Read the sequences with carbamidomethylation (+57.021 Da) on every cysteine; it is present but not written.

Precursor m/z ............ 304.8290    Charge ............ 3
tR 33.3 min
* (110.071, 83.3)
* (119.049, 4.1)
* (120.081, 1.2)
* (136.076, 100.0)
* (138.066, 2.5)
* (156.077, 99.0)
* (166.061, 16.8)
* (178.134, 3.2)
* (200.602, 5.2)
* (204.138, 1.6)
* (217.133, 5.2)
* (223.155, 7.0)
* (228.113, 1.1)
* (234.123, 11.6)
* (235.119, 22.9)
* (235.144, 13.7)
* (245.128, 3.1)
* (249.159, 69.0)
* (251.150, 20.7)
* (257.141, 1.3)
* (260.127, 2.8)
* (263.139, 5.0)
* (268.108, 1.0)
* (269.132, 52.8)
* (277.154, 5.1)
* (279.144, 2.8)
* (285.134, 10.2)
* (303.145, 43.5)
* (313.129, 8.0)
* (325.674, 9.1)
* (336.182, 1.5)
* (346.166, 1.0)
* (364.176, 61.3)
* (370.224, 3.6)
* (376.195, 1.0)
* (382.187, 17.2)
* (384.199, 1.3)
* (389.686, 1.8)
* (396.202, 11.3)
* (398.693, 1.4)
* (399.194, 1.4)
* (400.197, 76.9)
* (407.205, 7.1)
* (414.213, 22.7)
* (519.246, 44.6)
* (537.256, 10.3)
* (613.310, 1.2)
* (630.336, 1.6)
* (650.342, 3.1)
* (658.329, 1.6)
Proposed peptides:
#1 VYIHPFH	high
Share of listed intensity explained: 83% | Source protein: Angiotensinogen (AGT, P01019) | Measured neutral mass: 911.465 Da | Order taken from the database: none
What each peak is: immonium H (110.071), immonium F (120.081), immonium Y (136.076), y1-H2O (138.066), y1 (156.077), y3++ (200.602), internal IH-CO (223.155), internal HP (235.119), a2 (235.144), b2-H2O (245.128), internal YI-CO (249.159), internal IH (251.150), b2 (263.139), y4++ (269.132), internal YI (277.154), y2-H2O (285.134), y2 (303.145), y5++ (325.674), y3-H2O (382.187), y3 (400.197), y6++ (407.205), internal YIH (414.213), y4-H2O (519.246), y4 (537.256), y5 (650.342)

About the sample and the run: Sample source (organism): Homo sapiens. Note that fragmentation was by HCD.